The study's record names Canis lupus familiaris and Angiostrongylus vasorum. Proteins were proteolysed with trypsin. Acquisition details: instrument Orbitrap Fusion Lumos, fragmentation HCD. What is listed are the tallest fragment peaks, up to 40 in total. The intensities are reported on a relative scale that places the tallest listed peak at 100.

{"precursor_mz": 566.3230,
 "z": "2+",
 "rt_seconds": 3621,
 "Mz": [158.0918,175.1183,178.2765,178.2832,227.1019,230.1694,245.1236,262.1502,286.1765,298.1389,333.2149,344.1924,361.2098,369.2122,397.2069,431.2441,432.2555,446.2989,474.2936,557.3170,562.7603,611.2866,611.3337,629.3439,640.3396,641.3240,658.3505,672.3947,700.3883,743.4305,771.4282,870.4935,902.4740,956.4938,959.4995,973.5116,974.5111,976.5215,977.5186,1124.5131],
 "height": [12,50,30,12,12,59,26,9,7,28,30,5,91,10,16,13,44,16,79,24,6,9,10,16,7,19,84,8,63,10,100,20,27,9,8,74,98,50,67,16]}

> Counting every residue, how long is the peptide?
The peptide has 8 residues.

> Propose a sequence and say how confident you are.
(tmt)-MIPEAVSR (high)

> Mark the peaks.
175.1183 y1+
262.1502 y2+
432.2555 y4+
658.3505 y6+
361.2098 b1+
474.2936 b2+
700.3883 b4+
771.4282 b5+
870.4935 b6+
158.0918 y1-NH3+
245.1236 y2-NH3+
344.1924 y3-NH3+
640.3396 y6-H2O+
641.3240 y6-NH3+
333.2149 a1+
446.2989 a2+
672.3947 a4+
743.4305 a5+
557.3170 parent-H2O++
227.1019 PE internal
298.1389 PEA internal
397.2069 PEAV internal
230.1694 intact tag

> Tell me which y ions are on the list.
y1, y2, y4 and y6.